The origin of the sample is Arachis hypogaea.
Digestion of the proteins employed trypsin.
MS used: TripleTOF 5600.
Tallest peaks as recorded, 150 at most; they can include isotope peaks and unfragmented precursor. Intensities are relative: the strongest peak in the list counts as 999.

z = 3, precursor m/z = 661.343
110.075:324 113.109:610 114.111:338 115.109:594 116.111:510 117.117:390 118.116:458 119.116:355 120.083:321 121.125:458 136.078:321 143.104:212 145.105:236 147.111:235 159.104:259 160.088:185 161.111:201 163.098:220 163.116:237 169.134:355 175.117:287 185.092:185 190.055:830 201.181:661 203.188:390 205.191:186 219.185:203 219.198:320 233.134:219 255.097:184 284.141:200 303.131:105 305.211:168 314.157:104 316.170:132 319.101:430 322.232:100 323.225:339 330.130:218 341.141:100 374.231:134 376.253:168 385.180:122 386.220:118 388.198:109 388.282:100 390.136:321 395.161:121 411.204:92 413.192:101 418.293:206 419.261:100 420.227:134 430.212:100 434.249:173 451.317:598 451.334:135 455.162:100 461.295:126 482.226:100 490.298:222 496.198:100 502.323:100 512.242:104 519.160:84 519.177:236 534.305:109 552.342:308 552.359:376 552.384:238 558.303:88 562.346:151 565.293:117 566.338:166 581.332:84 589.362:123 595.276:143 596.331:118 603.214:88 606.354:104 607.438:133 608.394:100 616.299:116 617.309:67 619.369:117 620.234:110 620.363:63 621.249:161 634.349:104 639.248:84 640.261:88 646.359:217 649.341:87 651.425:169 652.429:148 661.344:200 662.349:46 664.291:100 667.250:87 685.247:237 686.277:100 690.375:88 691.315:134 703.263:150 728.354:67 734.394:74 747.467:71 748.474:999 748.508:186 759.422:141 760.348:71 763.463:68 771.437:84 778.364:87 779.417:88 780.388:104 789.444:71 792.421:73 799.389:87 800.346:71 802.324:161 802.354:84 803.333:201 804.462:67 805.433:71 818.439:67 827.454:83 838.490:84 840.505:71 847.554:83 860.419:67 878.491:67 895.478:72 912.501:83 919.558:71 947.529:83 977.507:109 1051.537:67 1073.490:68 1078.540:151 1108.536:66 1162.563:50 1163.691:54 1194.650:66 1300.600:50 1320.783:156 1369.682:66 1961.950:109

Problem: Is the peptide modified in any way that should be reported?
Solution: Yes, it carries acetylation on the N-terminus, oxidation on M1 and an iTRAQ 8-plex tag on K15.

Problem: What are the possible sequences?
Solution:
  [+42.0106]-M[+15.9949]EAETTVVSEVPVTK[+304.2054] 99%

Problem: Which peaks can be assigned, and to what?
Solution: y4 748.47 | b1 190.06 | reporter 113.11 | y1 451.32 | reporter 115.11 | reporter 116.11 | reporter 118.12 | b2 319.10 | reporter 117.12 | y2 552.36 | reporter 119.12 | reporter 114.11 | b3 390.14 | b4 519.18 | EAE internal 330.13 | b2-CH4SO 255.10 | y3 651.43 | intact tag 305.21 | b7-H2O 802.32 | b6-H2O 703.26 | b5 620.23 | y5 847.55